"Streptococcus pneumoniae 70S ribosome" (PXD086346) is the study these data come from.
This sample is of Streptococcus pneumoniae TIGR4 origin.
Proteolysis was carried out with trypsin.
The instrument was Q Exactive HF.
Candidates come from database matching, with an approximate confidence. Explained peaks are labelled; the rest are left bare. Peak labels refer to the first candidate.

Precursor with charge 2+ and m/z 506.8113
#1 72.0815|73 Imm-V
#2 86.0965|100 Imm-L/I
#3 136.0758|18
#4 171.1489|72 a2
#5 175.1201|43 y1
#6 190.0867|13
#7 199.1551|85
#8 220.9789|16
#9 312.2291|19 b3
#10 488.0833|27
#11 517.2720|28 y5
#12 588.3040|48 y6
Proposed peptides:
- VVLIAGGLDR - 0.90
PTMs: none
Molecular formula: C45H81N13O13
Monoisotopic mass: 1011.6077 Da
Explained intensity: 71%
Bonds covered: 4 of 9
Protein: UDP-N-acetylmuramoylalanine--D-glutamate ligase (murD, Q97RU8)
Location: 349-358
Species: Streptococcus pneumoniae
Precursor neutral mass: 1011.608 Da
Order not shown by the fragments: V1-L3, G6-D9